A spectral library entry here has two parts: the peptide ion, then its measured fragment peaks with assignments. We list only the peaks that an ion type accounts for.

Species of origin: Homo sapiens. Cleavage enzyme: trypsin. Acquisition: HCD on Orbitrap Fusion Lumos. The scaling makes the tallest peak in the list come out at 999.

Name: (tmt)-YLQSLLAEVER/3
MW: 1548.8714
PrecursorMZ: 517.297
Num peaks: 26
136.075 189 Imm-Y
157.133 55 internal-LA-CO
173.128 63 internal-SL-CO
175.119 311 y1
185.128 53 internal-LA
201.087 89 internal-AE
201.123 59 internal-SL
230.170 380 tag ion
287.135 76 y2-NH3
304.161 85 y2
314.172 57 internal-LAE
393.234 321 b1
403.231 255 y3
506.317 446 b2
532.272 350 y4
603.310 999 y5
634.376 417 b3
693.412 106 a4
703.397 504 b4-H2O
716.394 825 y6
721.408 820 b4
806.493 130 a5
816.482 82 b5-H2O
829.481 84 y7
834.491 326 b5
916.511 116 y8
Confidence: 99%

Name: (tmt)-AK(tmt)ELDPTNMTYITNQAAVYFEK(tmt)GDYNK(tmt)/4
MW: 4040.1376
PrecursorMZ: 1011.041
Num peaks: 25
136.075 78 Imm-Y
230.169 206 tag ion
376.276 114 y1
508.313 999 b5++
653.386 148 y3
656.358 65 y7++
664.385 332 b8++
729.904 284 b9++
771.424 241 b10-H2O++
780.428 294 b10++
811.433 103 y9++
825.440 87 y5
852.957 127 b11-H2O++
860.962 113 y10++
861.957 231 b11++
896.488 222 y11++
918.506 130 b12++
932.012 201 y12++
996.028 150 y13++
1006.789 70 precursor-NH3++++
1015.619 205 b5
1053.062 104 y14++
1103.568 183 y15++
1160.116 69 y16++
1241.650 76 y17++
Confidence: 99%

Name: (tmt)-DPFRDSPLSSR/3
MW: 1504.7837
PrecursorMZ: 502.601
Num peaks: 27
120.081 55 Imm-F
158.092 53 y1-NH3
175.119 134 y1
230.170 127 tag ion
245.125 44 y2-NH3
280.163 36 y5++
345.197 630 b1
349.184 52 y3
373.215 30 b4++
430.727 83 b5++
442.249 55 b2
462.267 42 y4
474.243 76 b6++
496.600 44 precursor-H2O+++
516.256 39 internal-PFRD
559.320 150 y5
572.300 58 y10-H2O++
572.793 101 y10-NH3++
579.313 55 b8++
581.305 999 y10++
589.319 60 b3
622.828 55 b9++
646.352 138 y6
666.342 29 b10++
761.378 86 y7
843.421 50 b5-NH3
900.454 47 y8-NH3
Confidence: 99%

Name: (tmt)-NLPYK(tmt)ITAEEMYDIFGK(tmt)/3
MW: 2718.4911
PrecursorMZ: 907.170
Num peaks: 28
120.080 172 Imm-F
136.075 165 Imm-Y
230.169 999 tag ion
344.213 505 b1
376.275 421 y1
429.303 277 a2
433.297 462 y2
457.297 478 b2
537.839 346 b5++
580.367 580 y3
594.383 204 b6++
644.904 217 b7++
680.427 151 b8++
680.926 181 b8++ 13C
693.450 449 y4
744.945 305 b9++
808.477 265 y5
809.468 631 b10++
874.983 250 b11++
875.486 303 b11++ 13C
901.503 205 precursor-NH3+++
956.511 132 b12++
971.534 307 y6
1014.028 476 b13++
1014.531 992 b13++ 13C
1102.573 163 y7
1132.109 167 y15++
1231.609 132 y8
Confidence: 99%

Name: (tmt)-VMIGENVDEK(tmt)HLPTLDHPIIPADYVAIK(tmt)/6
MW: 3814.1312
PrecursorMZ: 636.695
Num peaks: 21
136.075 941 Imm-Y
230.170 100 tag ion
284.124 253 internal-PAD
376.276 999 y1
489.360 659 y2
560.397 937 y3
570.980 236 b11+++
608.675 234 b12+++
750.744 158 b16+++
787.434 266 b10++
796.430 316 b17+++
828.780 111 b18+++
855.965 124 b11++
866.476 349 b19+++
904.170 464 b20+++
912.507 230 b12++
998.541 519 b23+++
1052.897 66 b24+++
1087.560 62 b8
1125.610 131 b16++
1194.139 105 b17++
Confidence: 99%